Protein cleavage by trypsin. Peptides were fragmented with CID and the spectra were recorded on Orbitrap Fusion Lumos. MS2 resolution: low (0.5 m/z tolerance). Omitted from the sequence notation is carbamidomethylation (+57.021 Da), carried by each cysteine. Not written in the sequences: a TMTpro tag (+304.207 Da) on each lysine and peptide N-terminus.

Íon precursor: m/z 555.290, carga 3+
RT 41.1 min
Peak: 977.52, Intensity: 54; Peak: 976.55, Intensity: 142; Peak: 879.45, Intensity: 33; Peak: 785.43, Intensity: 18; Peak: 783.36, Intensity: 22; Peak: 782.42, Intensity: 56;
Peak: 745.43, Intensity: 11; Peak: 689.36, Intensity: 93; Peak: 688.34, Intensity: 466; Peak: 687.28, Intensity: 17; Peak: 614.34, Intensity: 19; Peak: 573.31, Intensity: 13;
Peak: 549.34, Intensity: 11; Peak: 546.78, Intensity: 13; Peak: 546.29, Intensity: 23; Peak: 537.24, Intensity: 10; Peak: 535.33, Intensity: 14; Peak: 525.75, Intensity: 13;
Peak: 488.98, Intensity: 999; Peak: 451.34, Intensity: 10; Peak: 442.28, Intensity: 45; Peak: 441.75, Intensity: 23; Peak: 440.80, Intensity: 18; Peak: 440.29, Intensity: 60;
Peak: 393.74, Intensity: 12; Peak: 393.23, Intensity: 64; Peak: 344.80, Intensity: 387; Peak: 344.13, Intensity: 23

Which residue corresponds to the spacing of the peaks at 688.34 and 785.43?
The residue mass of proline (P) is 97.05, which matches the gap of 97.09.

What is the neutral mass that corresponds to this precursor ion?
By the relation M = (m/z − 1.00728) × 3, M is 1662.848 Da.

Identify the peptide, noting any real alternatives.
HMDPPPAPVQDR
Probability: 99%

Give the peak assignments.
mz,ion
488.98,y9(2+)
688.34,b3
344.80,b3(2+)
976.55,y9
689.36,b3+i
393.23,b4(2+)
440.29,y8(2+)
782.42,y7
977.52,y9+i
442.28,b1
879.45,y8
441.75,b5(2+)
546.29,y10(2+)
783.36,y7+i
614.34,y5
785.43,b4
573.31,b2

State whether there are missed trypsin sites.
None present.

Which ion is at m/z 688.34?
m/z 688.34 is labelled b3, which refers to the first 3 residues (HMD), charge 1+.